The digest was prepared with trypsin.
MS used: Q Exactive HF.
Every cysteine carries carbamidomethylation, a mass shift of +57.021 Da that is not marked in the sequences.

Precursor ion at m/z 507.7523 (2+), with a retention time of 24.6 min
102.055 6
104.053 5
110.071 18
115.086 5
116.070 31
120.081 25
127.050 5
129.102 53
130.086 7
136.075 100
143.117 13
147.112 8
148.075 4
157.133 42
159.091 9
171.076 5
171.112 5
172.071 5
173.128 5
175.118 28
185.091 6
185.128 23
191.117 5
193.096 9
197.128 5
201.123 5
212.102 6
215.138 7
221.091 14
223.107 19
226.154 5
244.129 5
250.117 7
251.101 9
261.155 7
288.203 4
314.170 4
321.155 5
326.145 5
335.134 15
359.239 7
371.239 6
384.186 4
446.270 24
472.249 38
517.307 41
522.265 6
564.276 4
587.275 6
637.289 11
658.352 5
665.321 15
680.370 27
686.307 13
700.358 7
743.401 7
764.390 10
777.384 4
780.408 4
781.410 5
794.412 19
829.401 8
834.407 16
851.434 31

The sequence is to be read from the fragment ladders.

The precursor m/z of 507.7523 at charge 2+ translates to a neutral mass of 1013.490 Da.

With water plus a proton (19.018) as the starting point, the y ladder from the C-terminus reads:
y1 175.118: +156.100 = R
y2 288.203: +113.085 = L/I
y3 359.239: +71.036 = A
y4 446.270: +87.031 = S
y5 517.307: +71.037 = A
y6 680.370: +163.063 = Y
y7 794.412: +114.042 = N
y8 851.434: +57.022 = G
Subtract the last y ion from the whole peptide (MH+): 163.06 = Y

For the b series, read from the N-terminus and start from a proton (1.007):
b2 221.091: +220.084 = possibly G + Y
b3 335.134: +114.043 = N

Answer: the peptide is YGNYASAIR, with calculated mass 1013.493 Da. Caveat: nothing in these steps tells L from I.

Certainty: secure
Peak labels: imm(Y) at 136.075; y(1) at 175.118; a(2) at 193.096; b(2) at 221.091; y(2) at 288.203; b(3) at 335.134; y(3) at 359.239; y(4) at 446.270; y(5) at 517.307; y(6) at 680.370; y(7)-NH3 at 777.384; y(7) at 794.412; y(8)-NH3 at 834.407; y(8) at 851.434